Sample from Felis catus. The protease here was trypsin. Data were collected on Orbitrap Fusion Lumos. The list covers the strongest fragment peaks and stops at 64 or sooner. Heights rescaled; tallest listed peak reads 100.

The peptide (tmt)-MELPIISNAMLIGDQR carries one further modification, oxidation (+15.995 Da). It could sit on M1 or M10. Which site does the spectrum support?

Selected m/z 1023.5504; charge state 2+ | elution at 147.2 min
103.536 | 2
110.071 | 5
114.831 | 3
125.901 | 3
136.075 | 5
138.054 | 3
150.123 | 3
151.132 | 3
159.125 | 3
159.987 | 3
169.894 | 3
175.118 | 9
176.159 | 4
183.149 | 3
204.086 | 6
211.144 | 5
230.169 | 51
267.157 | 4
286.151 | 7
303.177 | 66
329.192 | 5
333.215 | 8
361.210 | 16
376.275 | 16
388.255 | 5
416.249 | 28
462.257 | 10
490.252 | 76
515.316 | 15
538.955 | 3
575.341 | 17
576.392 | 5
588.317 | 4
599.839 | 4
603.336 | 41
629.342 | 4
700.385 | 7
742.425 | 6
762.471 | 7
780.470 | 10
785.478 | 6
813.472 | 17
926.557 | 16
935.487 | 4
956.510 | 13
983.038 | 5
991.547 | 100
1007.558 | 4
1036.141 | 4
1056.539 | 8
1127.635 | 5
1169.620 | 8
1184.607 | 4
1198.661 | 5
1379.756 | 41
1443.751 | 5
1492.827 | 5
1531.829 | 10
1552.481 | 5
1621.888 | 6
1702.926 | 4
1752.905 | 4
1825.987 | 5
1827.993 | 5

b2 at 490.252, b3 at 603.336 and b5 at 813.472 will fit M10 but will not fit M1. The modified site is M10, giving (tmt)-MELPIISNAM(ox)LIGDQR.

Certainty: 99%
Peak annotations: 991.55 (p-CH4SO++) | 490.25 (b2) | 303.18 (y2) | 230.17 (tag ion) | 603.34 (b3) | 1379.76 (y13-CH4SO) | 813.47 (b5) | 575.34 (a3) | 361.21 (b1) | 926.56 (b6) | 462.26 (a2) | 175.12 (y1) | 333.22 (a1) | 1056.54 (y10-CH4SO) | 1169.62 (y11-CH4SO) | 700.39 (b4) | 286.15 (y2-NH3) | 785.48 (a5) | 1621.89 (y15-CH4SO) | 1443.75 (y13) | 1198.66 (b9) | 211.14 (internal LP) | 1127.64 (b8) | 183.15 (internal LP-CO)